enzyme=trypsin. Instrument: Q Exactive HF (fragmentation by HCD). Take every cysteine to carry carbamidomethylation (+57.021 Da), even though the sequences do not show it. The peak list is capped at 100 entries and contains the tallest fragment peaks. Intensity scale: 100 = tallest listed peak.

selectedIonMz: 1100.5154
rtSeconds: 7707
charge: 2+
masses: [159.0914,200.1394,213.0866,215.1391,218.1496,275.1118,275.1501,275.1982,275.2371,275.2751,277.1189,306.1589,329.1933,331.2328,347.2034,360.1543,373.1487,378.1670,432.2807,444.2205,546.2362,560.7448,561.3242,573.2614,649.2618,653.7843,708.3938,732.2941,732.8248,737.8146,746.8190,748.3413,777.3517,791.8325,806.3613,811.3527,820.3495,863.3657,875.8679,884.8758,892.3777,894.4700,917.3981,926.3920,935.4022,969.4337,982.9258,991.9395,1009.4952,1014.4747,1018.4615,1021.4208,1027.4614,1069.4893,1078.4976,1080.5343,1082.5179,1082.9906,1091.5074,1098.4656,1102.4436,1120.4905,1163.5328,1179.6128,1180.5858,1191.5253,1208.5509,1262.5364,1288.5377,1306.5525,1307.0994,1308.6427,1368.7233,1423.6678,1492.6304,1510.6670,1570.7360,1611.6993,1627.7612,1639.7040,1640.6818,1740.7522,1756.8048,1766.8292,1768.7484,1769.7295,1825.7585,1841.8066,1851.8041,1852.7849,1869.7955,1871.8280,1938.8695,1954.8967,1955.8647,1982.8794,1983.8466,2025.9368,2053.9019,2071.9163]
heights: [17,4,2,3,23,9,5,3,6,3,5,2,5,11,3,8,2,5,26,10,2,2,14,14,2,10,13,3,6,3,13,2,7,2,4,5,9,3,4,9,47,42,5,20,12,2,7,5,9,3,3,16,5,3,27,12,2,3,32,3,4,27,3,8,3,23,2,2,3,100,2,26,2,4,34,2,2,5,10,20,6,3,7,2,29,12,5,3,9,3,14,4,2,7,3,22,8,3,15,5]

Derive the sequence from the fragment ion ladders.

A neutral mass of 2199.016 Da follows from the precursor at m/z 1100.5154 with charge 2+.

y ions, from the C-terminus, starting at water plus a proton (19.018):
y2 218.1496: +199.1318 = a gap that could be A + K
y3 331.2328: +113.0832 = L/I
y4 432.2807: +101.0479 = T
y5 561.3242: +129.0435 = E
y6 708.3938: +147.0696 = F
y7 894.4700: +186.0762 = W
y8 1009.4952: +115.0252 = D
y9 1080.5343: +71.0391 = A
y10 1179.6128: +99.0785 = V
y11 1308.6427: +129.0299 = E
y12 1423.6678: +115.0251 = D
y13 1570.7360: +147.0682 = F
y14 1627.7612: +57.0252 = G
y15 1756.8048: +129.0436 = E
y16 1871.8280: +115.0232 = D
Last y ion to whole peptide (MH+): 328.20 = an unresolved gap

b ladder, read from the N-terminal end, beginning with a proton (1.007):
b? 329.1933: +328.1860 = an unresolved gap
b? 444.2205: +115.0272 = D
b? 573.2614: +129.0409 = E
b? 777.3517: +204.0903 = a gap that could be F + G
b? 892.3777: +115.0260 = D
b? 1021.4208: +129.0431 = E
b? 1120.4905: +99.0697 = V
b? 1191.5253: +71.0348 = A
b? 1306.5525: +115.0272 = D
b? 1492.6304: +186.0779 = W
b? 1639.7040: +147.0736 = F
b? 1768.7484: +129.0444 = E
b? 1869.7955: +101.0471 = T
b? 1982.8794: +113.0839 = L/I
b? 2053.9019: +71.0225 = A
Step from the final b ion to the whole peptide (MH+ - H2O): 128.11 = K

What the steps support is [gap 328.1860]DEGFDEVADWFETLAK; they leave the rest open. L stands for leucine or isoleucine, which have the same mass.

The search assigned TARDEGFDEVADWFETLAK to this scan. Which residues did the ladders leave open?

328.1860 Da is TAR, whose residues add up to 328.186.
Calculated mass 2199.012 Da; observed 2199.016 Da.

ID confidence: very high, 99%
Peak labels: 159.0914 Imm-W; 200.1394 y2-H2O; 215.1391 int. TL; 218.1496 y2; 277.1189 int. FE; 329.1933 b3; 331.2328 y3; 360.1543 int. FET-H2O; 373.1487 int. ADW; 378.1670 int. FET; 432.2807 y4; 444.2205 b4; 560.7448 b10++; 561.3242 y5; 573.2614 b5; 653.7843 b12++; 708.3938 y6; 737.8146 b13-H2O++; 746.8190 b13++; 777.3517 b7; 811.3527 b14-H2O++; 820.3495 b14++; 875.8679 b15-H2O++; 884.8758 b15++; 892.3777 b8; 894.4700 y7; 926.3920 b16-H2O++; 935.4022 b16++; 982.9258 b17-H2O++; 991.9395 b17++; 1009.4952 y8; 1014.4747 y17++; 1018.4615 b18-H2O++; 1021.4208 b9; 1027.4614 b18++; 1080.5343 y9; 1091.5074 p-H2O++; 1120.4905 b10; 1163.5328 a11; 1179.6128 y10; 1191.5253 b11; 1288.5377 b12-H2O; 1306.5525 b12; 1308.6427 y11; 1423.6678 y12; 1492.6304 b13; 1570.7360 y13; 1611.6993 a14; 1627.7612 y14; 1639.7040 b14; 1740.7522 a15; 1756.8048 y15; 1768.7484 b15; 1841.8066 a16; 1869.7955 b16; 1871.8280 y16; 1982.8794 b17; 2053.9019 b18